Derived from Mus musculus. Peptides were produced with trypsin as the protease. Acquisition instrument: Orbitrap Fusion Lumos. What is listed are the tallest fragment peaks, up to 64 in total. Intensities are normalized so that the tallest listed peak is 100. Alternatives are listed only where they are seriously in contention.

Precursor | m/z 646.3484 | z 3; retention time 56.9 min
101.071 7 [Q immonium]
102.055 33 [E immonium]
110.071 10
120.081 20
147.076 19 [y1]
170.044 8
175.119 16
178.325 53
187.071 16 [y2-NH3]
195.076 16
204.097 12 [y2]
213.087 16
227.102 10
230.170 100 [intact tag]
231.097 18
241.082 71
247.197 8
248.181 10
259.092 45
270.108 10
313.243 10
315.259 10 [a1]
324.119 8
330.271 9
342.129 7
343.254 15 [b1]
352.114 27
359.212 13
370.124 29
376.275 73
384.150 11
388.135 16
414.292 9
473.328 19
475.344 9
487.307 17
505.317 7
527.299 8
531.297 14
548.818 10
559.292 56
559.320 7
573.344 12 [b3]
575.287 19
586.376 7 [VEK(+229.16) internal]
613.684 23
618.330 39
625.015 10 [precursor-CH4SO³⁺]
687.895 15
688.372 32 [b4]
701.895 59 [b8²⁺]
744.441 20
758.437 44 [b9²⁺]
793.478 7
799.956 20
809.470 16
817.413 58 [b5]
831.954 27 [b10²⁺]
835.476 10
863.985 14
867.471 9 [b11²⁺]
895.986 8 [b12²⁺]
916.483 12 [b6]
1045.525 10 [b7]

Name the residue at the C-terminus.
That is glutamine (Q).

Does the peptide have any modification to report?
Yes. Modification entry: a TMT 6/10/11-plex tag on the N-terminus, a TMT 6/10/11-plex tag on K8 and oxidation on M10.

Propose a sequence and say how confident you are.
(+229.16)-LTEDEVEK(+229.16)LM(+15.99)AGQ (confident)

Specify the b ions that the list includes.
b1, b3, b4, b5, b6, b7, b8, b9, b10, b11 and b12.

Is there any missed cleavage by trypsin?
Missed cleavages: 1; C-terminal to K8.

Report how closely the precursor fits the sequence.
The calculated m/z equals 646.3482; accordingly, the error equals +0.2 ppm.

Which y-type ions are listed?
y1 and y2.